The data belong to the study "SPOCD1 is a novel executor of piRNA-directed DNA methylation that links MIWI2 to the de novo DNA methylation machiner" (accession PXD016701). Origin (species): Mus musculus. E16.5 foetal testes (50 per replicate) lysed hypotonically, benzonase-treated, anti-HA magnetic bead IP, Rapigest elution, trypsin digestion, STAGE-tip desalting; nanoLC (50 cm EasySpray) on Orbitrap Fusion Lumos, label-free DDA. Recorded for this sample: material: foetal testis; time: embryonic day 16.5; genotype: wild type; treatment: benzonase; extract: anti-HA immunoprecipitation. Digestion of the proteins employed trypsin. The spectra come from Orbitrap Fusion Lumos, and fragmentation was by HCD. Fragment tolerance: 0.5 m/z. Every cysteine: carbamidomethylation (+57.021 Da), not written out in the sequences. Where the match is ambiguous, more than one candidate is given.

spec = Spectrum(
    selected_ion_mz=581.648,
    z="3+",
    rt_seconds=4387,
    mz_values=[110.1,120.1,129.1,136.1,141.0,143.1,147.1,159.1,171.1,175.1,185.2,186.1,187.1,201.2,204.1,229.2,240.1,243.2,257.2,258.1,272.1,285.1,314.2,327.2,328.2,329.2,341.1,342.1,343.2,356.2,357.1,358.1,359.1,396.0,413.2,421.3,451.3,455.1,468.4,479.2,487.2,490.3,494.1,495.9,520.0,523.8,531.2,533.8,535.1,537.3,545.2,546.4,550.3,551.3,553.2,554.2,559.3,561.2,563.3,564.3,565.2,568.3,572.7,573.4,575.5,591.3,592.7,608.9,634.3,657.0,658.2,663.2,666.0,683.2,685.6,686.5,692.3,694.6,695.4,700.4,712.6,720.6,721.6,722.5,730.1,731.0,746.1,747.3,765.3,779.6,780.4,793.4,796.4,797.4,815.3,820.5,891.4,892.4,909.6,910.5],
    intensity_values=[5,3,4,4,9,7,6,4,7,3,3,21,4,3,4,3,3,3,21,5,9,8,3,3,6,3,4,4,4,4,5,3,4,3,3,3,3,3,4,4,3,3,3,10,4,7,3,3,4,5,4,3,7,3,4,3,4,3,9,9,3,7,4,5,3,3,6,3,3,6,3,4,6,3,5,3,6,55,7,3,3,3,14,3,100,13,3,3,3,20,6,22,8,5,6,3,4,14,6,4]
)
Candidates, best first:
* GGAVAGNVAHILDLNHGK [almost certain, 99%]
Modified residues: none; Explained intensity: 42%; Backbone bonds with an ion: 9 of 17; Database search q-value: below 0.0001; From protein: Superkiller complex protein 3 (Skic3, F8VPK0); Protein positions: 1212-1229; Taxon: Mus musculus
Marked peaks:
147.1: y1
204.1: y2
568.3: y5
796.4: y7
909.6: y8
694.6: y13^2
730.1: y14^2
779.6: y15^2
285.1: b4
356.2: b5
413.2: b6
892.4: y8-17
257.2: a4
186.1: b3 or y2-18
110.1: Imm-H
910.5: y8 M+1